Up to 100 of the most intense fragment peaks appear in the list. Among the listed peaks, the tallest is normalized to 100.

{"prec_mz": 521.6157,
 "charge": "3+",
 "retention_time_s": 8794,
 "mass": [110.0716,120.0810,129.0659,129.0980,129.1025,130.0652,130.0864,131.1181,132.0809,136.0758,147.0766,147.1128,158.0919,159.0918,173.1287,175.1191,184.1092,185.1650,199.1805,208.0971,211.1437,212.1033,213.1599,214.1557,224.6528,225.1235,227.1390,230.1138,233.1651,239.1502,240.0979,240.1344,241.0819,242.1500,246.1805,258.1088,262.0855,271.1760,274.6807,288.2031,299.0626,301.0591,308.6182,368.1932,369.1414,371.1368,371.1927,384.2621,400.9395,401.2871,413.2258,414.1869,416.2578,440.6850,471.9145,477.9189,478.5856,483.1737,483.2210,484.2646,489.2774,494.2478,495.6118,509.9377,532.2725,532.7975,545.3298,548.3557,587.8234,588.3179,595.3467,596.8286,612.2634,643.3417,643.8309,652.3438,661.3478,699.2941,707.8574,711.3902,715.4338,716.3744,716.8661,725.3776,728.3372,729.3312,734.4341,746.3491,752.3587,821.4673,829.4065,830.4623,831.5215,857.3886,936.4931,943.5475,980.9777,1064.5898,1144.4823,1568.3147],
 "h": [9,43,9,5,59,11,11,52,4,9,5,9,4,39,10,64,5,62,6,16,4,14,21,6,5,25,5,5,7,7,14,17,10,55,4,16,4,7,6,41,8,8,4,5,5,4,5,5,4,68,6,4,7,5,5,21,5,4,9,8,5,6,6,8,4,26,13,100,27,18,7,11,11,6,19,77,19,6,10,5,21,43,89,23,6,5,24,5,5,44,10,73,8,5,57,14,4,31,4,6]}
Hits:
- LQEQKDSWFLLR	0.99
PTMs: none; Formula: C72H111N19O20; Calculated mass: 1561.8253 Da; Error: -0.0 ppm; Share of listed intensity explained: 57%; Bonds covered: 11 of 11; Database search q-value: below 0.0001; Order taken from the database: none
Annotation:
ion	m/z
y4	548.3557
y11-NH3 2+	716.8661
y10-H2O 2+	652.3438
y3	401.2871
y1	175.1191
y7	936.4931
b2	242.1500
y6	821.4673
y11-H2O 2+	716.3744
imm(F)	120.0810
y2	288.2031
imm(W)	159.0918
y8	1064.5898
y9-H2O 2+	587.8234
y8 2+	532.7975
b2-NH3	225.1235
y5	734.4341
y11 2+	725.3776
y10 2+	661.3478
y9-NH3 2+	588.3179
QE internal	258.1088
QE-H2O internal	240.0979
y9 2+	596.8286
b7	829.4065
y2-NH3	271.1760
a2	214.1557
y4 2+	274.6807
y3-NH3	384.2621
b3	371.1927
QE-CO internal	230.1138
y1-NH3	158.0919
Probably co-isolated: VLDGLGELVK (2+), giving y1 147.1128, b2 213.1599, y2 246.1805, y5 545.3298, y7 715.4338, y8 830.4623, y9 943.5475

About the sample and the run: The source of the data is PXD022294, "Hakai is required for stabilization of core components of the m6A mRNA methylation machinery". Sample organism: Drosophila melanogaster. Experimental condition: strain: S2R+; material: cells; genotype: control knockdown (lacZ dsRNA). The enzyme used for digestion was trypsin. Instrument and fragmentation method: Q Exactive Plus, HCD.